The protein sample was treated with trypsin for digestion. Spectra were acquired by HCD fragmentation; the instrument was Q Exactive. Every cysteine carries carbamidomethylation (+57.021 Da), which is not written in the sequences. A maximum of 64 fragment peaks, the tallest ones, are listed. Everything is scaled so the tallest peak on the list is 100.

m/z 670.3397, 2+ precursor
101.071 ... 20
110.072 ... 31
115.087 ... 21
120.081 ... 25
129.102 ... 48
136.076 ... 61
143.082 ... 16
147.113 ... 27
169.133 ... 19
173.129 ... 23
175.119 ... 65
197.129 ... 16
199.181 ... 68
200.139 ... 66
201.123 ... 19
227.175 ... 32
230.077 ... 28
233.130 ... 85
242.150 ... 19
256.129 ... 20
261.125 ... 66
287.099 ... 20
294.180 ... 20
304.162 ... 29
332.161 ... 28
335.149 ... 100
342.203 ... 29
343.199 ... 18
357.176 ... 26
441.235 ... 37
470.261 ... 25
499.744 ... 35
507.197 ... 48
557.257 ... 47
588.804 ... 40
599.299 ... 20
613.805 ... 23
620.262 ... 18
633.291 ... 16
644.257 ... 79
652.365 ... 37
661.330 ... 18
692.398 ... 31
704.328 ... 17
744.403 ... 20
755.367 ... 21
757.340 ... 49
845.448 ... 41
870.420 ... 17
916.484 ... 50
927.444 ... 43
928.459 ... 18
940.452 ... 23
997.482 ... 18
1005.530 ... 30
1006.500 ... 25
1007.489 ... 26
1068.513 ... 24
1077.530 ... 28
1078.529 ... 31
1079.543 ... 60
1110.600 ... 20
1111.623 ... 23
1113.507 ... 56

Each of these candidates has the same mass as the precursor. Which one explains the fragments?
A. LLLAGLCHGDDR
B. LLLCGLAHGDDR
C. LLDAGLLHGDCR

The answer is C. For the b and y ions, the match counts are 5 for A, 5 for B and 15 for C.

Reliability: 0.90
Peak annotations: 110.072 is imm. H, 175.119 is y1, 199.181 is a2, 227.175 is b2, 242.150 is AGL internal, 335.149 is y2, 342.203 is b3, 357.176 is LDAG internal, 470.261 is b5, 499.744 is y9 2+, 507.197 is y4, 557.257 is y10 2+, 613.805 is y11 2+, 644.257 is y5, 661.330 is prec-H2O 2+, 757.340 is y6, 870.420 is y7, 927.444 is y8, 1005.530 is b10, 1113.507 is y10